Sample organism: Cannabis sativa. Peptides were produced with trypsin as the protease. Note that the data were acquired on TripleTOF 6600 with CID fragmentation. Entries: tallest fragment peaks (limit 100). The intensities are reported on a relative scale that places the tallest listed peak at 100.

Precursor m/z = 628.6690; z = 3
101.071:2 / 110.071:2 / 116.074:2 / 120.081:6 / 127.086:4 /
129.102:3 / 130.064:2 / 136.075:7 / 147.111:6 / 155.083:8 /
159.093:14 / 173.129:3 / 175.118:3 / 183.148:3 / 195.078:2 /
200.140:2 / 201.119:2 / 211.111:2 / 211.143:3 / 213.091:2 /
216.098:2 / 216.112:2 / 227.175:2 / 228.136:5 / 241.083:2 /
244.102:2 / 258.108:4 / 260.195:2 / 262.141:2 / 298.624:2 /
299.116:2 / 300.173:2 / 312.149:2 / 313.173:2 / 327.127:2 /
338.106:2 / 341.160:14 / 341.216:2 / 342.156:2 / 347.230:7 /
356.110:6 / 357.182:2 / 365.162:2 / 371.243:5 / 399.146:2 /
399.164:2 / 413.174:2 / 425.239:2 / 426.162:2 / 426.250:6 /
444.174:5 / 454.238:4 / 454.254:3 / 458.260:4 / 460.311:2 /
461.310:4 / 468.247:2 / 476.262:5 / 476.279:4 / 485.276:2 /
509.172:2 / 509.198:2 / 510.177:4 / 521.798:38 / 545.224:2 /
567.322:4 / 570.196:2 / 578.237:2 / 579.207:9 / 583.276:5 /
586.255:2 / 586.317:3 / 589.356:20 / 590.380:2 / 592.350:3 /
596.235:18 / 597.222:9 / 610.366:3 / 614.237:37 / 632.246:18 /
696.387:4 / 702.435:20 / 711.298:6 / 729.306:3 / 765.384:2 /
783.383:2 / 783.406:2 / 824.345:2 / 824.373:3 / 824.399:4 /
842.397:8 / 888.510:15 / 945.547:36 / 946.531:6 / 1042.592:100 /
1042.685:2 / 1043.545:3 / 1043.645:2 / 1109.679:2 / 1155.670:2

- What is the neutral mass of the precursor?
  It is 1882.985 Da, since (m/z − 1.00728) × 3 gives that value.

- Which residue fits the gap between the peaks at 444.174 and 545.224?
  Gap: 101.050 | Match: threonine (T) | Residue mass: 101.048

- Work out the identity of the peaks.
  y1 = 147.111; y2 = 260.195; y3 = 347.230; y4 = 476.279; y5 = 589.356; y6 = 702.435; y7 = 888.510; y8 = 945.547; y9 = 1042.592; y9 2+ = 521.798; y10 = 1155.670; b2 = 258.108; b4 = 444.174; b5 = 545.224; b6 = 632.246; b7 = 729.306; b8 = 842.397; y1-H2O = 129.102; y4-H2O = 458.260; b2-NH3 = 241.083; b3-NH3 = 356.110; b4-H2O = 426.162; b6-H2O = 614.237; b7-H2O = 711.298; b8-H2O = 824.373; a1 = 101.071; internal PG-CO = 127.086; internal PG = 155.083; internal PL-CO = 183.148; internal PL = 211.143; internal II = 227.175; internal WI = 300.173; internal PGW = 341.160; imm W = 159.093

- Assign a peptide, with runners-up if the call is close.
  QEDATSPLPGWIIESLK
Estimated probability: 99%

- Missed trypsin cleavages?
  No missed cleavages.